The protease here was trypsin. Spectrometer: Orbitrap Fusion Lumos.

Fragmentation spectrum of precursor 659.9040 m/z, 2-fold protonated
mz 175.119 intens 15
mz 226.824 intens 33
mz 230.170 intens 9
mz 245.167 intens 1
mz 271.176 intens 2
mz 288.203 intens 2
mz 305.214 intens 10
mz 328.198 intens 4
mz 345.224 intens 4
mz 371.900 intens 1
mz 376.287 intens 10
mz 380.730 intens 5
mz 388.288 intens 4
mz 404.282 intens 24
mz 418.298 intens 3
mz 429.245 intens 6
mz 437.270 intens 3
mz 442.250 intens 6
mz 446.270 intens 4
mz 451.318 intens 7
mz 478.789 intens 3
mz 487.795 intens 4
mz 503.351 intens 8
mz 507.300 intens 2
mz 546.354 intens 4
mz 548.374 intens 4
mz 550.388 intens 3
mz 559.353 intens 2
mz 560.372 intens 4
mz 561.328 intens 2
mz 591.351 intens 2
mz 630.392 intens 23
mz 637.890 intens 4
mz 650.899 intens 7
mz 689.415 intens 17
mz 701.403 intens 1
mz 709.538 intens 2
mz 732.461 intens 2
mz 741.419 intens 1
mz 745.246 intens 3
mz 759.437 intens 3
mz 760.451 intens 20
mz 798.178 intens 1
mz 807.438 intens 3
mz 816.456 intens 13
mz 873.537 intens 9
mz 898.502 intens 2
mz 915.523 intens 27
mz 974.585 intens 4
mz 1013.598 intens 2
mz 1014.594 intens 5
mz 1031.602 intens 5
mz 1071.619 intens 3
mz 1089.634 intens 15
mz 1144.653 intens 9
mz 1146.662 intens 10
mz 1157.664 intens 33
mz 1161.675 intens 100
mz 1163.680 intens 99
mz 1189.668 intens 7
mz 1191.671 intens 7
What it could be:
1. [TMTpro]-VVGEALTGLR [99%]
Modifications: a TMTpro tag on the N-terminus
Elemental formula: C52[13C]7H104N14[15N]2O17
Mass error: -0.5 ppm
Explained intensity: 37%
Bonds covered: 9 of 9
Order taken from the database: none
Assignments:
175.119,y1
288.203,y2
345.224,y3
446.270,y4
559.353,y5
630.392,y6
759.437,y7
816.456,y8
915.523,y9
404.282,b1
503.351,b2
560.372,b3
689.415,b4
760.451,b5
873.537,b6
974.585,b7
1031.602,b8
271.176,y2-NH3
328.198,y3-NH3
429.245,y4-NH3
741.419,y7-H2O
898.502,y9-NH3
1013.598,b8-H2O
376.287,a1
732.461,a5
650.899,precursor-H2O 2+
305.214,tag ion